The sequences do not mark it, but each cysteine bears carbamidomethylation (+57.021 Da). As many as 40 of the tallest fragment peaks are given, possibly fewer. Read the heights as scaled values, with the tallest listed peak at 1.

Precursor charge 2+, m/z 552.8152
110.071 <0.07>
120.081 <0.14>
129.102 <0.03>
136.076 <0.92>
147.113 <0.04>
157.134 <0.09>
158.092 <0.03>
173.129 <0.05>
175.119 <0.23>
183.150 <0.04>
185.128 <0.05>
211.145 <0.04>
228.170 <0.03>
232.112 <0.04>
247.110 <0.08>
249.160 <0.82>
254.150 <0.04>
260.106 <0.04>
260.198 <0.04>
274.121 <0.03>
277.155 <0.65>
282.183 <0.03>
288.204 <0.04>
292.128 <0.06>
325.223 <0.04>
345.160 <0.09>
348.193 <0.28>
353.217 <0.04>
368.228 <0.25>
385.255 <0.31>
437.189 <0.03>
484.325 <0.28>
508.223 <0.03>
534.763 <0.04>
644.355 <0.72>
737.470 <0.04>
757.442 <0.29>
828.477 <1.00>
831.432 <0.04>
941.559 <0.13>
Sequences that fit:
1. YLAICVPLR (confidence 0.99)
Molecular formula: C51H85N13O12S
Cleavages seen: 8 of 8
Precursor neutral mass: 1103.616 Da
Stretches of unproven order: none
Fragment annotation: 828.477 (y7), 136.076 (imm. Y), 249.160 (a2), 644.355 (y5), 277.155 (b2), 385.255 (y3), 757.442 (y6), 484.325 (y4), 348.193 (b3), 368.228 (y3-NH3), 175.119 (y1), 941.559 (y8), 157.134 (int LA-CO), 345.160 (int AIC), 185.128 (int LA), 288.204 (y2), 183.150 (int PL-CO), 211.145 (int PL), 232.112 (int CV-CO), 260.106 (int CV), 274.121 (int IC), 158.092 (y1-NH3)

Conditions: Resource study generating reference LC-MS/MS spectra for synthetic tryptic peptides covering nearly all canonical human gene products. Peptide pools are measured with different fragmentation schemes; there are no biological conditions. Sample details: run type: standard. Peptide fragmentation: HCD. Origin: chemical peptide synthesis.